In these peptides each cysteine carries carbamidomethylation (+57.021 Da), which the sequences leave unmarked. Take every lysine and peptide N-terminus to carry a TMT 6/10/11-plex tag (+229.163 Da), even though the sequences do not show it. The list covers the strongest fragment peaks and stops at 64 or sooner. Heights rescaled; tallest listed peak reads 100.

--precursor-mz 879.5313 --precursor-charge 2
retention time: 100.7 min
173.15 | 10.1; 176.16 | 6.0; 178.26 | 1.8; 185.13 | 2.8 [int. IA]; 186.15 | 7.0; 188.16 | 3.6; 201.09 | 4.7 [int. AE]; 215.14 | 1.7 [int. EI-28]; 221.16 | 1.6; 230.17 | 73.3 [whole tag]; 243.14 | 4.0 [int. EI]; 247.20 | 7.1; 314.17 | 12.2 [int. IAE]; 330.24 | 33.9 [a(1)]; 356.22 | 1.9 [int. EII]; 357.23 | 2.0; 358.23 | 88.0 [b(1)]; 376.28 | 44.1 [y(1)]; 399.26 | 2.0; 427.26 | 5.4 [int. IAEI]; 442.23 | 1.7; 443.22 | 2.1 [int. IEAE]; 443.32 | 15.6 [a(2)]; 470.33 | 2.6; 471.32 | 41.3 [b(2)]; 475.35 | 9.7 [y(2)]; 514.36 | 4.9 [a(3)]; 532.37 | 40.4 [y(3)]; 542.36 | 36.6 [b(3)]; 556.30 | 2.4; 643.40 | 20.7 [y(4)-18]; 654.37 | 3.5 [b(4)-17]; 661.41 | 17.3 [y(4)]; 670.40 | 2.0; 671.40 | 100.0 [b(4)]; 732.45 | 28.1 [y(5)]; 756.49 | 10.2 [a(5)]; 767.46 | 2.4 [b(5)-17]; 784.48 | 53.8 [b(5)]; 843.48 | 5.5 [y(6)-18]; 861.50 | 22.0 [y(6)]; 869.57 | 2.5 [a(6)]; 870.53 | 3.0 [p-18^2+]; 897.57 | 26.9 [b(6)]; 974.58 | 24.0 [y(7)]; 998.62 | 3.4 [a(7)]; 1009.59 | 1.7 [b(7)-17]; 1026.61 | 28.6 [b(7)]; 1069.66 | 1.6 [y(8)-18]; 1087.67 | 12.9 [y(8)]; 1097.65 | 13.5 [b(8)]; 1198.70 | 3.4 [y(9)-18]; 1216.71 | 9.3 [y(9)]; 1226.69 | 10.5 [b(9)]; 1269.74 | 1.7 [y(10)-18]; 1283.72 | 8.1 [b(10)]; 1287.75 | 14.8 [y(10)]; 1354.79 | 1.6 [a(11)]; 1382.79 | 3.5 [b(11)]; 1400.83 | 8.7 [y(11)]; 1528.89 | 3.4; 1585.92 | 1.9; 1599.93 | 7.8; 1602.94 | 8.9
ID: QIAEIIEAEGVK (confidence 0.99)
Mods: only the fixed ones
Matched intensity: 92%
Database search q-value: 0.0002
Protein's organism: Desulfitobacterium hafniense
Measured neutral mass: 1757.048 Da

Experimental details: The origin of the sample is Desulfitobacterium hafniense DCB-2. Conditions of this sample: strain: DCB-2; material: cells; extract: OFF-Gel peptide fraction; fraction: 01. Cleavage enzyme: trypsin. These are HCD spectra acquired on Orbitrap Fusion Lumos.